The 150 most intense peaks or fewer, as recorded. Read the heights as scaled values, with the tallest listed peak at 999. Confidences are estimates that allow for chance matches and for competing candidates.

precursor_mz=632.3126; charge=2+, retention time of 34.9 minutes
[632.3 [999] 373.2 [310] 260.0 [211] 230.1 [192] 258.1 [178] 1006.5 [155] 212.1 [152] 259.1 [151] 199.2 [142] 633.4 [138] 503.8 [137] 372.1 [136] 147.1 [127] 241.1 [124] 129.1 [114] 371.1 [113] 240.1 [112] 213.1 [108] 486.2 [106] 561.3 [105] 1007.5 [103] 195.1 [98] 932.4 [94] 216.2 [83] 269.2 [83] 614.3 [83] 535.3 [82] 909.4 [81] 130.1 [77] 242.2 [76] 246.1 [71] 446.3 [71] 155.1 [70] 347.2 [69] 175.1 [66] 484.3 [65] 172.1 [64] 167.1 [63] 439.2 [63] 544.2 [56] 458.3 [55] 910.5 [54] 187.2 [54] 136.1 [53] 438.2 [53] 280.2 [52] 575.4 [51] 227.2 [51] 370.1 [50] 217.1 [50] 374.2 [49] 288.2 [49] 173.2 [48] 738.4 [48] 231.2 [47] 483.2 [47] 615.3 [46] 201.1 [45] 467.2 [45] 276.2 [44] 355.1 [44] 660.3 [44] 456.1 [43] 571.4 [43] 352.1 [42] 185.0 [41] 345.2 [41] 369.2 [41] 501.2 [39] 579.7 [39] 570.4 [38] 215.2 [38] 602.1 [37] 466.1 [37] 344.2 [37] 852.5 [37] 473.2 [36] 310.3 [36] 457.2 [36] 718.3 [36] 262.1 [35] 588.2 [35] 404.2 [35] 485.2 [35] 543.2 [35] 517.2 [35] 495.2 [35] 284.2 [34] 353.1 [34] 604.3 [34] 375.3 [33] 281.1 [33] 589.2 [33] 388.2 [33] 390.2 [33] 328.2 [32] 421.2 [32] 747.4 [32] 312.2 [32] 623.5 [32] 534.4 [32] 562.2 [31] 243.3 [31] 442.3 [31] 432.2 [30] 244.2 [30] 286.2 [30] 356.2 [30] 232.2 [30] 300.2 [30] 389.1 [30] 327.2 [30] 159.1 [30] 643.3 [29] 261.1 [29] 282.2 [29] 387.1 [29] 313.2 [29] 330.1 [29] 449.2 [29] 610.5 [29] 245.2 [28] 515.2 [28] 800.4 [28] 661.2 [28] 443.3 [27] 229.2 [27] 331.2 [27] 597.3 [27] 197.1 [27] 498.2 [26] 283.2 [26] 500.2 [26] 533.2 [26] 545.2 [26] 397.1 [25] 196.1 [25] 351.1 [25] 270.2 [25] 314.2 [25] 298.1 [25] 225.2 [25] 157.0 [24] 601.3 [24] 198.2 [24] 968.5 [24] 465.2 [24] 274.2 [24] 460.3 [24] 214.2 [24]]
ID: QEPGNYEVSIK
Confidence in the match: 99%
Close rivals: none in contention
Theoretical neutral mass: 1262.6143 Da; Precursor mass error: -2.9 ppm; Matched intensity: 22%; Order not fixed by the main ion series: Q1-E2
Ions assigned: 129.1 = y1-H2O; 136.1 = imm Y; 147.1 = y1; 230.1 = a2; 240.1 = b2-H2O; 241.1 = b2-NH3; 258.1 = b2; 260.0 = y2; 327.2 = a3; 347.2 = y3; 355.1 = b3; 446.3 = y4; 503.8 = y9++; 575.4 = y5; 623.5 = parent-H2O++; 738.4 = y6; 852.5 = y7; 909.4 = y8; 910.5 = y8 isotope; 1006.5 = y9; 1007.5 = y9 isotope

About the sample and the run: The sample was sourced from Homo sapiens. The sample: run type: fraction series; strain: HCCLM3; material: cultured cells; health: hepatocellular carcinoma; medium: DMEM with 10% fetal bovine serum; extract: whole-cell lysate tryptic peptides, high-pH reversed-phase fractionated; fraction: 1. Peptides were produced with trypsin as the protease. Instrument and fragmentation method: Q Exactive HF, HCD. Expect fragment mass errors of up to 0.5 m/z.